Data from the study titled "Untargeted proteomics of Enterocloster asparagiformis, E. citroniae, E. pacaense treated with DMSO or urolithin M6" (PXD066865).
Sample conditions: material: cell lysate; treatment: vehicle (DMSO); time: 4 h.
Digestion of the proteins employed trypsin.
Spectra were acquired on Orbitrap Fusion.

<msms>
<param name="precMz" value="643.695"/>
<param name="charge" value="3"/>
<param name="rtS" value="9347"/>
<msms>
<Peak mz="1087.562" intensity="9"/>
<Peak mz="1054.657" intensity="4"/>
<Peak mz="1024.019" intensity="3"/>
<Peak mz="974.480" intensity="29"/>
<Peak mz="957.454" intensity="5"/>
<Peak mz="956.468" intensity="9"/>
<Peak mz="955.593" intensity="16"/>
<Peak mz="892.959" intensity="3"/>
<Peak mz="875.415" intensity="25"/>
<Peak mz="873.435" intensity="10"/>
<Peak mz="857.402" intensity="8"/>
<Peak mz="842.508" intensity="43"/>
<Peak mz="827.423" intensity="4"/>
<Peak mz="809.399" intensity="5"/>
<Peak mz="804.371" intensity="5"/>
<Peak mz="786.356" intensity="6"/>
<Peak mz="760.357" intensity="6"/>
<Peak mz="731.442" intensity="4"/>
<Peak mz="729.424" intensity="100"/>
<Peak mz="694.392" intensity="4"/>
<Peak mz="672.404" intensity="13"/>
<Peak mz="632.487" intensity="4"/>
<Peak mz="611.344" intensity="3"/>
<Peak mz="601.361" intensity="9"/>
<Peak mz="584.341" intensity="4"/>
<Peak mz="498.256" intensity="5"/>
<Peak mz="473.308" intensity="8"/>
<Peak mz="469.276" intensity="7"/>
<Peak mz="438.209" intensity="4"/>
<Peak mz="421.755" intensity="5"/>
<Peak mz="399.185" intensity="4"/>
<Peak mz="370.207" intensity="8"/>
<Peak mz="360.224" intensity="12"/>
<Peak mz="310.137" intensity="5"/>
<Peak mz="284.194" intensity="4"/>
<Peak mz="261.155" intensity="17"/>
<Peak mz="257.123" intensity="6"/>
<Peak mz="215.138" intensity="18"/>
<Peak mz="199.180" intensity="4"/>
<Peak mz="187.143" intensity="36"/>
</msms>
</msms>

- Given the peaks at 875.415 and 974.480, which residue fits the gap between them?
  That is a gap of 99.065, so it matches valine (V) (residue mass 99.068).

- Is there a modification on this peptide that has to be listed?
  Nope.

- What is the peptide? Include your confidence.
  TLFDPETAVILGAQIVGGK (0.99)

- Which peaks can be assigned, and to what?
  261.155 y3; 360.224 y4; 473.308 y5; 601.361 y6; 672.404 y7; 729.424 y8; 842.508 y9; 421.755 y9 2+; 955.593 y10; 1054.657 y11; 215.138 b2; 804.371 b7; 875.415 b8; 974.480 b9; 1087.562 b10; 584.341 y6-NH3; 786.356 b7-H2O; 857.402 b8-H2O; 956.468 b9-H2O; 187.143 a2; 257.123 internal GAQ; 284.194 internal AVI; 370.207 internal LGAQ; 399.185 internal PETA; 498.256 internal PETAV